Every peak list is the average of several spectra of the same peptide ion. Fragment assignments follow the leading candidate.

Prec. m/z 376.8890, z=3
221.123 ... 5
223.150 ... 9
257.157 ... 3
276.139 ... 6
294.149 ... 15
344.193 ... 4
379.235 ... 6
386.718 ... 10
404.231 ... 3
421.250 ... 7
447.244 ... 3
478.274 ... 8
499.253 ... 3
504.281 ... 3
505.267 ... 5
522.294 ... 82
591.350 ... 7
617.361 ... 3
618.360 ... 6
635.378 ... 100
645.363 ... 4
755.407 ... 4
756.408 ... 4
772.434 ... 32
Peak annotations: 257.157 y2-NH3, 294.149 int. GVH, 386.718 y6^2, 421.250 y3, 499.253 int. HITF, 504.281 y4-H2O, 505.267 y4-NH3, 522.294 y4, 617.361 y5-H2O, 635.378 y5, 755.407 y6-NH3, 772.434 y6
Suggested sequence: SLGVHITFVR
ID confidence: probable
PTMs: none
Formula: C52H85N15O13
Calculated mass: 1127.6451 Da
Share of listed intensity explained: 80%
Bonds covered: 4 of 9
Stretches of unproven order: S1-V4, F8-R10

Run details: The sample material stems from Zea mays. Fragmentation technique: CID.